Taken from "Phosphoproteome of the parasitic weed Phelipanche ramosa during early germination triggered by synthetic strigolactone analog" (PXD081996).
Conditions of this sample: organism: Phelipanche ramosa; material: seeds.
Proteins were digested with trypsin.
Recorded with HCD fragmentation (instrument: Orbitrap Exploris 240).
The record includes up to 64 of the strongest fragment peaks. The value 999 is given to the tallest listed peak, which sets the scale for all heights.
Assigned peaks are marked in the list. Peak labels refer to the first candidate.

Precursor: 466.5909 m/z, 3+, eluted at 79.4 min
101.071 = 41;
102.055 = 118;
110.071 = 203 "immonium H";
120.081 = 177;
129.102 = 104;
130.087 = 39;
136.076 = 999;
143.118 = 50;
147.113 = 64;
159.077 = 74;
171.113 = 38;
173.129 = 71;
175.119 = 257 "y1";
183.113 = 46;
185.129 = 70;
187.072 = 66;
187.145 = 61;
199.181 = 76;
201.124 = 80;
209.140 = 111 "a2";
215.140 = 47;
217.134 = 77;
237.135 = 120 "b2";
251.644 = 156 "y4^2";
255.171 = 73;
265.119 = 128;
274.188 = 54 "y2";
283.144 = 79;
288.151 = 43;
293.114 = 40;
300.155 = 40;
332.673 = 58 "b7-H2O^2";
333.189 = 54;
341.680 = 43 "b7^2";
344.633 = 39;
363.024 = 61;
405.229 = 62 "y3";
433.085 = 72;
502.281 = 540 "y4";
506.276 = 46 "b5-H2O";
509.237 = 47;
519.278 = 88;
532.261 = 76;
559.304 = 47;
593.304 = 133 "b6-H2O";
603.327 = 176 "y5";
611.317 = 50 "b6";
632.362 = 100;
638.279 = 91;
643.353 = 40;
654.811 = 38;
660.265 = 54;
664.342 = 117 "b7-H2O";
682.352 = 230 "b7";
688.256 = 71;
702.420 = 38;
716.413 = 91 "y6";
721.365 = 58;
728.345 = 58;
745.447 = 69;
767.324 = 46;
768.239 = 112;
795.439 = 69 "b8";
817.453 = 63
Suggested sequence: HVSLSSALTPMVR 50%; or HVSISSALTPMVR 50%
Leucine and isoleucine cannot be told apart here.
Precursor neutral mass: 1396.751 Da